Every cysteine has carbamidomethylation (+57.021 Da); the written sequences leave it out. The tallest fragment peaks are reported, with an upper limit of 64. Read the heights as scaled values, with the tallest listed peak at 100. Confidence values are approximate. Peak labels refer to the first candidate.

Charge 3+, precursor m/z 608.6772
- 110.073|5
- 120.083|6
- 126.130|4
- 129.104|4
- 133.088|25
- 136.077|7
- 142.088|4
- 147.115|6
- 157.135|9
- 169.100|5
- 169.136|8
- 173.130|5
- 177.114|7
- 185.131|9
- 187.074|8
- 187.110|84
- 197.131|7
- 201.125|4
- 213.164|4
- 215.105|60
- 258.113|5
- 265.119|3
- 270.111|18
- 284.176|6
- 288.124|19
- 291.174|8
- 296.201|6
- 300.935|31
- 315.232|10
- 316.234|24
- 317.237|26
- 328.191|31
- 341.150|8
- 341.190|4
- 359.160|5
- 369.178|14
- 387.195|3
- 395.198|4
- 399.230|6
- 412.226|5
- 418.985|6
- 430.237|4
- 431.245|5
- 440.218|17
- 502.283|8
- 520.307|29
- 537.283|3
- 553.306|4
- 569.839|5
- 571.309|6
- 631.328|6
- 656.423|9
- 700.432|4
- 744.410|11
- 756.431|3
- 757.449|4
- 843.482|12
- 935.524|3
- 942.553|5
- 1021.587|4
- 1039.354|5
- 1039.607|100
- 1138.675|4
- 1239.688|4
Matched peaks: 110.073 imm H, 120.083 imm F, 129.104 y1-H2O, 147.115 y1, 157.135 int. LA-CO, 169.136 int. VP-CO, 173.130 int. TV-CO, 185.131 int. LA, 187.074 int. GE, 187.110 a2, 197.131 int. VP, 201.125 int. TV, 213.164 int. VL, 215.105 b2, 258.113 int. AGE, 270.111 int. GET-H2O, 284.176 y2, 288.124 int. GET, 296.201 int. VPV, 328.191 b3, 359.160 int. AGET, 387.195 int. GETV, 399.230 b4, 431.245 y3, 502.283 y4, 520.307 y9++, 569.839 y10++, 631.328 y5, 744.410 y6, 843.482 y7, 942.553 y8, 1021.587 y9-H2O, 1039.607 y9, 1138.675 y10
Suggested sequence: DVLAGETVPVVLEAFHK (prob. 99%)
Modified residues: none
Formula: C84H134N20O25
Theoretical neutral mass: 1822.9829 Da
Mass error: +14.7 ppm
Matched intensity: 66%
Backbone bonds with an ion: 13 of 16
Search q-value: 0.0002
Protein: Glutamate--tRNA ligase (gltX, A0AAW8RAL4)
Position in protein: 402-418
Taxon: Carnobacterium divergens
Measured neutral mass: 1823.010 Da
Order taken from the database: D1-V2, G5-T7

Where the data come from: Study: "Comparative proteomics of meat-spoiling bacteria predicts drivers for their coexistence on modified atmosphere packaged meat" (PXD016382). The digesting enzyme was trypsin. Fragment spectra were generated by HCD and measured on Q Exactive HF-X.